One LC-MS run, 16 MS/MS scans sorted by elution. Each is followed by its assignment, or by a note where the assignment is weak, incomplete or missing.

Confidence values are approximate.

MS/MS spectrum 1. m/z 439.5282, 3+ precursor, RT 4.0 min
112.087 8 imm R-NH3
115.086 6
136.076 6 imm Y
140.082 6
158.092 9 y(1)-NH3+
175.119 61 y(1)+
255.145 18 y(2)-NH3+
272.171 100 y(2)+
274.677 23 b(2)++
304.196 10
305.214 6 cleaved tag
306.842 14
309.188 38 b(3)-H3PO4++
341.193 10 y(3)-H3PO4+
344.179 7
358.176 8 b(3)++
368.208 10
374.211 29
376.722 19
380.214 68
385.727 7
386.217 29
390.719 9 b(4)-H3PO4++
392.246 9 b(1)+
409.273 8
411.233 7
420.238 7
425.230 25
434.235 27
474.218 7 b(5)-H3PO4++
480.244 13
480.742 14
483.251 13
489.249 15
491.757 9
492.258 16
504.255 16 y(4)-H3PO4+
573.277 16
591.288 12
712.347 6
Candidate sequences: {"(tmtpro)-SRS(ph)YS(ph)PR": 0.75}

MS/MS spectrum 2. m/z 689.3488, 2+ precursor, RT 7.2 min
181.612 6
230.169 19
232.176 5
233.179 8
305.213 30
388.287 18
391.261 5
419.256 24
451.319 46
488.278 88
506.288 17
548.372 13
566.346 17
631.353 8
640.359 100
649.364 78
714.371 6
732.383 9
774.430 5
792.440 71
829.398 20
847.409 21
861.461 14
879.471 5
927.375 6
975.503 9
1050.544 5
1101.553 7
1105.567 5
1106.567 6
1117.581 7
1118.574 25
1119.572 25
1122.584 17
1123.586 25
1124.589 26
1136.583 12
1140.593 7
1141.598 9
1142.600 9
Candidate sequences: none found

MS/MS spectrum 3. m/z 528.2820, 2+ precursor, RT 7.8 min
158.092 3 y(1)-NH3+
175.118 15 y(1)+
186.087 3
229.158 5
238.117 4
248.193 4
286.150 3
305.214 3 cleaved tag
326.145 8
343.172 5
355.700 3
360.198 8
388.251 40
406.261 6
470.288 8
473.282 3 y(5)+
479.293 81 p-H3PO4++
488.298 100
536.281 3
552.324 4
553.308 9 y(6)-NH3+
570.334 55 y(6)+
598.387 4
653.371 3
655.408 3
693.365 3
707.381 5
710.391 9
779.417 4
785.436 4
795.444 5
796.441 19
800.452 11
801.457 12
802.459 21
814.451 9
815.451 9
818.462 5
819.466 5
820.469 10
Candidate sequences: {"(tmtpro)-T(ph)PAGAVR": 0.45, "(tmtpro)-T(ph)PGALGR": 0.25}
Different peptides fit this precursor.

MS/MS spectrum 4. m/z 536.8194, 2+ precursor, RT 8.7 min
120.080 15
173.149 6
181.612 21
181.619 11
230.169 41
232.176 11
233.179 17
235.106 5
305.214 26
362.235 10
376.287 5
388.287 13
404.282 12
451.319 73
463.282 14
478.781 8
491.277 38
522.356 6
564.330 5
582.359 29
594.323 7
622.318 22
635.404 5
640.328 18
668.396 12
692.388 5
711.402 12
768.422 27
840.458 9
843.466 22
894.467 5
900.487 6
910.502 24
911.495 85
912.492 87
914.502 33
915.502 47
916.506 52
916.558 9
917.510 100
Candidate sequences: none found

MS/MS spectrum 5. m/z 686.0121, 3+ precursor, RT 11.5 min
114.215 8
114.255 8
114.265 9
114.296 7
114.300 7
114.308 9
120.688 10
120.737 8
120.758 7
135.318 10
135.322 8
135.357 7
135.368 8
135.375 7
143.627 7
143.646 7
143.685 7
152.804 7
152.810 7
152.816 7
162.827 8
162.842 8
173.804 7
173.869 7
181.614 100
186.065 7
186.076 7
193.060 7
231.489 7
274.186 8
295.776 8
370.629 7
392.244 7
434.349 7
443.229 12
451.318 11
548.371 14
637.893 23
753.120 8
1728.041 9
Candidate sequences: unassigned

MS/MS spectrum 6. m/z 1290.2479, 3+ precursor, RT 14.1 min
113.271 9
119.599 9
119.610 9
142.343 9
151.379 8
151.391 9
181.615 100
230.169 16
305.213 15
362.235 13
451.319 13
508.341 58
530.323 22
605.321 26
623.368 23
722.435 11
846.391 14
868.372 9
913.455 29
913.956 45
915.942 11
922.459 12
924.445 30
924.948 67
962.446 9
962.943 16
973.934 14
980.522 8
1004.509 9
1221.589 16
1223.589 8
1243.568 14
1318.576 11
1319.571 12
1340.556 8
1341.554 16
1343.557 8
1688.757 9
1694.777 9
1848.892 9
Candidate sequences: no confident match

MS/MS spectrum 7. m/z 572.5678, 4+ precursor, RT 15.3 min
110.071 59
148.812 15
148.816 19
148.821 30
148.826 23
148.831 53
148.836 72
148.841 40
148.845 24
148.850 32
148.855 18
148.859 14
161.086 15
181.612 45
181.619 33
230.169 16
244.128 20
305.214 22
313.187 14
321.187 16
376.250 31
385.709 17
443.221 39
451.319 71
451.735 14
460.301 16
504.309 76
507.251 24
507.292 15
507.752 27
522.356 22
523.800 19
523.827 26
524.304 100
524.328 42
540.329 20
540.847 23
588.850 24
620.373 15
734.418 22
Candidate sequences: no reliable match

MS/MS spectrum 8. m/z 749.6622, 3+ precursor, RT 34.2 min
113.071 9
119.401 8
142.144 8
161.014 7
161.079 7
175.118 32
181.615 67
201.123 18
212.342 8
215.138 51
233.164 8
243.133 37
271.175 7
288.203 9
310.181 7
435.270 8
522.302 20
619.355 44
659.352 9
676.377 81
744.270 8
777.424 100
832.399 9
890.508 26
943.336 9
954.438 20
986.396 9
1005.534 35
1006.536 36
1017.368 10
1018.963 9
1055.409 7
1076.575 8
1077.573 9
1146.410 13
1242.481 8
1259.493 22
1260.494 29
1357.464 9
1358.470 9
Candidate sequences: no confident match

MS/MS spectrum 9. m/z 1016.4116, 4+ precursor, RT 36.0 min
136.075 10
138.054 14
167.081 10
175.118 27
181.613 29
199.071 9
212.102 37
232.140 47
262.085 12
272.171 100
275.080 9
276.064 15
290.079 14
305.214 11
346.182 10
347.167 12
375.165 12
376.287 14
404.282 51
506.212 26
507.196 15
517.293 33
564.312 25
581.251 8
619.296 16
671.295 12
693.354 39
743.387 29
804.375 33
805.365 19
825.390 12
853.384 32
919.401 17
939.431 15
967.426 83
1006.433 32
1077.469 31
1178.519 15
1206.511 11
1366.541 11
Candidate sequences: no peptide assigned

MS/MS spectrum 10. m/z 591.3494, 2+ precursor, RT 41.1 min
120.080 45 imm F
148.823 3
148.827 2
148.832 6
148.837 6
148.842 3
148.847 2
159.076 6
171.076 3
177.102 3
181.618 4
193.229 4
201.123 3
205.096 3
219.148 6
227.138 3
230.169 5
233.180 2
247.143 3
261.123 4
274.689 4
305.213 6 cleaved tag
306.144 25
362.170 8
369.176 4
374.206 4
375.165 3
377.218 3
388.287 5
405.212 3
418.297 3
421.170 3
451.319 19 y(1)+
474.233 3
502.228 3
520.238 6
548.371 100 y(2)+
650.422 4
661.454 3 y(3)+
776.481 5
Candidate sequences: {"(ac)-MSFLLPK(tmtpro)": 0.30}

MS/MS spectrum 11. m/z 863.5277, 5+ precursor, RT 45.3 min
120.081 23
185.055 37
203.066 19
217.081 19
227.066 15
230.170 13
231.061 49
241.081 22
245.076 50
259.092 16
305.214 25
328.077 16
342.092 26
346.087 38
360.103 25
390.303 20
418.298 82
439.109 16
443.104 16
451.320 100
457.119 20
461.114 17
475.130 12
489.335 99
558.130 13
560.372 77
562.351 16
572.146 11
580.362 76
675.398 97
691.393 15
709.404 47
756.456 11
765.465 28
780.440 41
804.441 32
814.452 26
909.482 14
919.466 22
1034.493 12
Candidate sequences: no reliable match

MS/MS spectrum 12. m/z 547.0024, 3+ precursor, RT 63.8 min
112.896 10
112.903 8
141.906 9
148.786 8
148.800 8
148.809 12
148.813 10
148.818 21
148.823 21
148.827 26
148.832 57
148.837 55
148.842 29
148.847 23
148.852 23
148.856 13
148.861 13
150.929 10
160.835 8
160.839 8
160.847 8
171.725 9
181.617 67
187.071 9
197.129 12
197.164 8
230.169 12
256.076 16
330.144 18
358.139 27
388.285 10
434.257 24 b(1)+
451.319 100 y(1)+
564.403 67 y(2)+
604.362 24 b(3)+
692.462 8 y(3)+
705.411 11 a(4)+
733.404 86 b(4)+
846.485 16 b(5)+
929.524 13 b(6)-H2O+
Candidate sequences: {"(tmtpro)-EIGELTQLK(tmtpro)": 0.98}
Error: +0.3 ppm
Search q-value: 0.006

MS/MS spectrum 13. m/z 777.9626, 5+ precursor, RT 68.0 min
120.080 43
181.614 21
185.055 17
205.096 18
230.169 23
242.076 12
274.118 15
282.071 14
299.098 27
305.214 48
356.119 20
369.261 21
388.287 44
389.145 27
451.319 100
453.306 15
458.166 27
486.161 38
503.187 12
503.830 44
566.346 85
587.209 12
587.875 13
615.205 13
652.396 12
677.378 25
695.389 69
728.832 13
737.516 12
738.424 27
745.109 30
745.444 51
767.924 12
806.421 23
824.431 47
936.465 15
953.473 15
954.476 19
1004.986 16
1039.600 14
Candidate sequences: not identified

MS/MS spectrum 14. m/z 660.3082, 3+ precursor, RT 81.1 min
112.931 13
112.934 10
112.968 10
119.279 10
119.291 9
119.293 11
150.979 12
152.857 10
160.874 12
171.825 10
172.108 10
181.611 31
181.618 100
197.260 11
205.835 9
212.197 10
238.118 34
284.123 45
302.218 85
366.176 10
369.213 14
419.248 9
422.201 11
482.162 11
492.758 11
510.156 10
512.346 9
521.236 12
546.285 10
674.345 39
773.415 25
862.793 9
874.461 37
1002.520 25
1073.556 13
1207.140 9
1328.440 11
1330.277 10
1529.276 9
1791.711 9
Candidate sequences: not identified

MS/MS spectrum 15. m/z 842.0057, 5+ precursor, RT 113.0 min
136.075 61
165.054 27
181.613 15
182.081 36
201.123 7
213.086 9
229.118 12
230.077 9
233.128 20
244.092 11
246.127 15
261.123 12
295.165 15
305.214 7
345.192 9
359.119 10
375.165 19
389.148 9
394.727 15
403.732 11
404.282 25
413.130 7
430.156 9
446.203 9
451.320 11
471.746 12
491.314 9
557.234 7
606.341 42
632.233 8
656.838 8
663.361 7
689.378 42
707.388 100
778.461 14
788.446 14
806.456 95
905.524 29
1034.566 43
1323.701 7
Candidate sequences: unknown

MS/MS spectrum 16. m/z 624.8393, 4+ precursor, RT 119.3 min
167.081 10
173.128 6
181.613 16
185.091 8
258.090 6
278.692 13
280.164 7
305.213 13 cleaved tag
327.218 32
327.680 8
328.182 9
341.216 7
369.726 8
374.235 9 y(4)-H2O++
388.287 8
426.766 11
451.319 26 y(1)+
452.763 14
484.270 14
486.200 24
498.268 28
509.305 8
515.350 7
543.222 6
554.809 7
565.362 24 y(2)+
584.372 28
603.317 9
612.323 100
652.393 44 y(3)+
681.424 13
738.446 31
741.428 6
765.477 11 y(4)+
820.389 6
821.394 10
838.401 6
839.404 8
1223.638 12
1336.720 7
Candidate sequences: {"(tmtpro)-EQTSHQIIQQM(ox)SLSNK(tmtpro)": 0.90}
Error: -0.7 ppm
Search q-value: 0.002

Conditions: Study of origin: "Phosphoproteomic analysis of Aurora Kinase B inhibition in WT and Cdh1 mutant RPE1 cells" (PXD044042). Source species: Homo sapiens. The study asks how inhibition of Aurora kinase B with barasertib changes protein phosphorylation in wild-type and Cdh1 mutant RPE1 cells. Conditions were multiplexed with TMT16 labelling, and phosphopeptides were enriched and analysed; both runs hold the pooled labelled mix. Conditions of this sample: strain: RPE1; material: cells; tmt mix: wild type and Cdh1 mutant, barasertib and untreated. Proteins were cut into peptides with trypsin. Fragmentation by HCD; spectra measured on Orbitrap Eclipse.